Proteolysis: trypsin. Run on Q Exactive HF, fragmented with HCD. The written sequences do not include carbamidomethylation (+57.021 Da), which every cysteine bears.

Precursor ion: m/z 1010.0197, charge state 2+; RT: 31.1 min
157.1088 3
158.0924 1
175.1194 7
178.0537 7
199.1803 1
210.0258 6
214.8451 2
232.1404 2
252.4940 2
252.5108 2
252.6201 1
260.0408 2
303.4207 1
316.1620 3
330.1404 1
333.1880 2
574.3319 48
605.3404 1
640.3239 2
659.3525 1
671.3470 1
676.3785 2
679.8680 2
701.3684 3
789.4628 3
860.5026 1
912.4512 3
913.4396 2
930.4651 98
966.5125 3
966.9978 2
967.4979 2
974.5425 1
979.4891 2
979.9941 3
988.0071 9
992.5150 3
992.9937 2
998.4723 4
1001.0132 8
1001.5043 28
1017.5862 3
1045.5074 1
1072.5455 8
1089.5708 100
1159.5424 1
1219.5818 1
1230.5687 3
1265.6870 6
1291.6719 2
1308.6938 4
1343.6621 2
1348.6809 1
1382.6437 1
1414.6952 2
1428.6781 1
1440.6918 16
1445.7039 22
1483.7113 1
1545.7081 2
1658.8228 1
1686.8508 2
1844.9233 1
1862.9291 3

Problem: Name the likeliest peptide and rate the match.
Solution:
1. RAYTIAIANDPSGN[Deamidated]GAITGR: 0.99

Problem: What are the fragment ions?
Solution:
| m/z | ion |
|---|---|
| 175.1194 | y1 +R |
| 232.1404 | y2 +G |
| 333.1880 | y3 +T |
| 574.3319 | y6 +GAI |
| 930.4651 | y10 |
| 1159.5424 | y12 +ND |
| 1230.5687 | y13 +A |
| 1343.6621 | y14 +I |
| 1414.6952 | y15 +A |
| 1862.9291 | y19 |
| 605.3404 | b5 |
| 676.3785 | b6 +A |
| 789.4628 | b7 +I |
| 860.5026 | b8 +A |
| 974.5425 | b9 +N |
| 1089.5708 | b10 +D |
| 1445.7039 | b14 |
| 1686.8508 | b17 +GAI |
| 1844.9233 | b19 +TG |
| 157.1088 | y1-H2O |
| 158.0924 | y1-NH3 |
| 316.1620 | y3-NH3 |
| 671.3470 | y7-H2O |
| 912.4512 | y10-H2O |
| 913.4396 | y10-NH3 |
| 659.3525 | b6-NH3 |
| 1072.5455 | b10-NH3 |
| 1428.6781 | b14-NH3 |
| 1001.0132 | precursor-H2O^2+ |
| 1001.5043 | precursor-NH3^2+ |

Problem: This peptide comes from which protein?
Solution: Uncharacterized protein (NITINOP_1648, A0A0S4KS99), residues 76 to 95.

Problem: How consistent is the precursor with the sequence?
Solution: m/z (calc) = 1010.0163; error = +3.3 ppm.